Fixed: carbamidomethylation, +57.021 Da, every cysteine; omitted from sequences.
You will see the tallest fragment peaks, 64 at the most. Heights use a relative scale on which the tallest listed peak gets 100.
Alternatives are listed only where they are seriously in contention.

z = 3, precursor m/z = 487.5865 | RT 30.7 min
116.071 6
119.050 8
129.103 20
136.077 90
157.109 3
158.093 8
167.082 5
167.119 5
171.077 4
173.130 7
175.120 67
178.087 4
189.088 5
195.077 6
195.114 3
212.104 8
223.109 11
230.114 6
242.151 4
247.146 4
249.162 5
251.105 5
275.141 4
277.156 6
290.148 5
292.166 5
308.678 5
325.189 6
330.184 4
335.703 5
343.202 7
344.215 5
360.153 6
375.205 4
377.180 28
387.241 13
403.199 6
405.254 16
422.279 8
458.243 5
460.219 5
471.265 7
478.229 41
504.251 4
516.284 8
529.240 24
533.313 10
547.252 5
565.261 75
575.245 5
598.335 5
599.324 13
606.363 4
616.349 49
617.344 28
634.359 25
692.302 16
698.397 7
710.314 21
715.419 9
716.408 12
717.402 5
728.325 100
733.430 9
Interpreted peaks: 136.08 (Y immonium), 157.11 (y1-H2O+), 158.09 (y1-NH3+), 171.08 (internal-ST-H2O), 175.12 (y1+), 189.09 (internal-ST), 212.10 (internal-QT-H2O), 223.11 (internal-YS-CO), 230.11 (internal-QT), 242.15 (internal-IQ), 249.16 (internal-YI-CO), 251.11 (internal-YS), 275.14 (b2-NH3+), 277.16 (internal-YI), 290.15 (y2+), 292.17 (b2+), 308.68 (b5-H2O++), 325.19 (internal-IQT-H2O), 343.20 (internal-IQT), 360.15 (y3-NH3+), 377.18 (y3+), 387.24 (b3-H2O+), 405.25 (b3+), 460.22 (y4-H2O+), 478.23 (y4+), 516.28 (b4-NH3+), 533.31 (b4+), 547.25 (y5-H2O+), 565.26 (y5+), 606.36 (a5+), 616.35 (b5-H2O+), 634.36 (b5+), 710.31 (y6-H2O+), 715.42 (b6-H2O+), 716.41 (b6-NH3+), 728.33 (y6+), 733.43 (b6+)
Peptide matches:
- KYIQTVYSTSDR (99%)
Formula: C64H101N17O22
Mass error: +4.8 ppm
Matched intensity: 76%
Protein match: Sciellin (SCEL, O95171)
Protein's organism: Homo sapiens
Neutral mass: 1459.738 Da

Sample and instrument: Organism: Homo sapiens. MS/MS fragmentation: HCD.